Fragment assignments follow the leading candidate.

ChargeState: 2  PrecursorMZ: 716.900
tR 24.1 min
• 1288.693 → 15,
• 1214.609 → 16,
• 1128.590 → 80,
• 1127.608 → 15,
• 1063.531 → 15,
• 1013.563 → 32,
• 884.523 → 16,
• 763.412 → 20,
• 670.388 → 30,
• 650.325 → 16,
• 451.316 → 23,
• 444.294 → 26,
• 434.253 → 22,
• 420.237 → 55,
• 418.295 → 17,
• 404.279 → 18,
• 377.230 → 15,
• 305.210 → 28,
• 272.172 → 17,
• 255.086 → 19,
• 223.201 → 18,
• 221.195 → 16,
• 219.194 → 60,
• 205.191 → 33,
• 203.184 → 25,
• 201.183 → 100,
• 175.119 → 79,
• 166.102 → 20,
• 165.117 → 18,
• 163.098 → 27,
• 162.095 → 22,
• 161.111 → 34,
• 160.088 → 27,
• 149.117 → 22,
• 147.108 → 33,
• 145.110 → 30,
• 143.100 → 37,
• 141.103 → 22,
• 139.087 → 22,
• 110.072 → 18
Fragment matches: 175.12 (y1+ +R), 444.29 (y4+ +LGV), 670.39 (y6+ +PE), 884.52 (y8+ +TL), 1013.56 (y9+ +E), 420.24 (b1+ +(+304.21)-D), 650.33 (b3+ +ET), 763.41 (b4+ +L), 434.25 (y8-NH3++), 305.21 (tag ion)
Sequence: (+304.21)-DETLPELGVR (0.99)
Elemental formula: C55[13C]7H105N16[15N]O21; Theoretical neutral mass: 1431.7876 Da; Share of listed intensity explained: 28%; Bonds covered: 6 of 9; Residues whose order the peaks leave open: P5-E6, L7-V9

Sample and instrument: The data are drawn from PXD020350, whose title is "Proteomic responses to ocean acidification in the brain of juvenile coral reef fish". Organism of origin: Acanthochromis polyacanthus. The sample: material: whole brain; time: juvenile, 5 weeks old; extract: protein, tryptic peptides, SCX fractionated; mixed channels: control and elevated CO2 (short-term, long-term, inter-generational) for sensitive and tolerant parental phenotypes. Protein digestion was performed with trypsin. Instrument used: Q Exactive HF.